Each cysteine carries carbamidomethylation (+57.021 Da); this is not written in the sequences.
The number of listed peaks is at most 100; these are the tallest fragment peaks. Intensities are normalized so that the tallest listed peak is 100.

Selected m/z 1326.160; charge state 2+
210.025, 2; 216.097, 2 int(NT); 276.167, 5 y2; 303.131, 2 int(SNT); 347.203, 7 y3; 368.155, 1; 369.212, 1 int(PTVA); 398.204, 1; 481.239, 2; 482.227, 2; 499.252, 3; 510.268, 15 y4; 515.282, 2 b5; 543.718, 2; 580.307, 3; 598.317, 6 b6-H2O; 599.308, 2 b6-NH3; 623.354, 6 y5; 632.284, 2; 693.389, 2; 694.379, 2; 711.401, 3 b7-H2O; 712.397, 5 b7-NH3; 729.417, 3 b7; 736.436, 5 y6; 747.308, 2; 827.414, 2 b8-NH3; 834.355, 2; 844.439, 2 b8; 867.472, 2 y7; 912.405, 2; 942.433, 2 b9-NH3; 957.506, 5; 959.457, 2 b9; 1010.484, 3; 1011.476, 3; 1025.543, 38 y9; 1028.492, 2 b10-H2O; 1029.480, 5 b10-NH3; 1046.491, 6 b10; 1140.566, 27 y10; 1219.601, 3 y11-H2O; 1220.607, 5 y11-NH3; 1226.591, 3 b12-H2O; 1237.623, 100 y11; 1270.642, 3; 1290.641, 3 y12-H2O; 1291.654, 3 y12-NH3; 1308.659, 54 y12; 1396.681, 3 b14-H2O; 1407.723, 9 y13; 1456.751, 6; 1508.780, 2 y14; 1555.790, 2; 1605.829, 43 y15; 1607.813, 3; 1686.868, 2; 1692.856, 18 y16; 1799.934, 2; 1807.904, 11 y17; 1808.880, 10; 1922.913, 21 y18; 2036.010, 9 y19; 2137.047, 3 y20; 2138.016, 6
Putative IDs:
#1 VLSNTTLDDSPTVAPN[+0.9840]GTMLIYATR - secure, 99%
Elemental formula: C114H187N29O41S | Matched intensity: 86% | Species: Pseudomonas aeruginosa

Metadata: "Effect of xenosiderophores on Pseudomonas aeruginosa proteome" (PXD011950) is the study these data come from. Sample: Pseudomonas aeruginosa PAO1. The sample: strain: PAO1; material: cell lysate; medium: iron-starvation medium. The protein sample was treated with trypsin for digestion. Spectrometer: Q Exactive.